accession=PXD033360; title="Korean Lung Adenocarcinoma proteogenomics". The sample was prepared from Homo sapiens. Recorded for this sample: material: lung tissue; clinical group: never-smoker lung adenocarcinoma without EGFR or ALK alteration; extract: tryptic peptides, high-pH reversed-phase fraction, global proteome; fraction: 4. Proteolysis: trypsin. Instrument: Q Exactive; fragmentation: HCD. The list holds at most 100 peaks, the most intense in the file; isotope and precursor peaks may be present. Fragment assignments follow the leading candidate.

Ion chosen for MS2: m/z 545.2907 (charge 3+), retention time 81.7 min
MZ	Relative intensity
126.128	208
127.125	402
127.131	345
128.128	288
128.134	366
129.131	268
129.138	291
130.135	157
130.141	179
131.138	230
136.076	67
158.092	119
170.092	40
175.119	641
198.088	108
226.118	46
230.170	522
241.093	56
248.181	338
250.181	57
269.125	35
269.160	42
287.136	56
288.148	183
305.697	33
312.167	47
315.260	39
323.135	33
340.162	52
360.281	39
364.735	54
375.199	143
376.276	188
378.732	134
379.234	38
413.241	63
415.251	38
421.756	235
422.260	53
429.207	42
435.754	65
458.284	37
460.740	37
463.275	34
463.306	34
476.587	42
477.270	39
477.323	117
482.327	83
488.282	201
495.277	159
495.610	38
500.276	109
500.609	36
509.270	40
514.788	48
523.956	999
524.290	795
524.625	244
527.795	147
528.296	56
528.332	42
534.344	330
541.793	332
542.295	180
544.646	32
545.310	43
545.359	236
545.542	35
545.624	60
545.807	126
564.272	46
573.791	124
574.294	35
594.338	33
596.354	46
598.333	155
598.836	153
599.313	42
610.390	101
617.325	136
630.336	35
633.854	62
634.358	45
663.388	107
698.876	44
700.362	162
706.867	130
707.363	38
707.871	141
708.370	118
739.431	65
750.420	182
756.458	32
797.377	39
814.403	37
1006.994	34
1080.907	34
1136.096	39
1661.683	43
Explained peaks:
175.119 → y1 +R
375.199 → y3 +AE
488.282 → y4 +L
617.325 → y5 +E
250.181 → b2^2+ +[+229.1629]-LR
756.458 → b4 +QE
378.732 → b4^2+
435.754 → b5^2+ +N
509.270 → b6^2+ +M[+15.9949]
573.791 → b7^2+ +E
630.336 → b8^2+ +L
158.092 → y1-NH3
287.136 → y2-NH3
599.313 → y5-H2O
700.362 → y6-CH4SO
814.403 → y7-CH4SO
482.327 → b2-NH3
610.390 → b3-NH3
305.697 → b3-NH3^2+
739.431 → b4-NH3
315.260 → a1
523.956 → prec-CH4SO^3+
230.170 → cleaved tag
126.128 → tag reporter
127.125 → tag reporter
127.131 → tag reporter
128.128 → tag reporter
128.134 → tag reporter
129.131 → tag reporter
129.138 → tag reporter
130.135 → tag reporter
130.141 → tag reporter
131.138 → tag reporter
379.234 → b4^2+ isotope
524.290 → prec-CH4SO^3+ isotope
524.625 → prec-CH4SO^3+ 2nd isotope
574.294 → b7^2+ isotope
Peptide: [+229.1629]-LRQENM[+15.9949]ELAER, probability 99%
Chemical formula: C64[13C]4H117N20[15N]O23S | Calculated mass: 1632.8456 Da | Explained intensity: 58% | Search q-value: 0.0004 | Neutral mass: 1632.850 Da | Residues whose order the peaks leave open: L1-R2, Q3-E4, A9-E10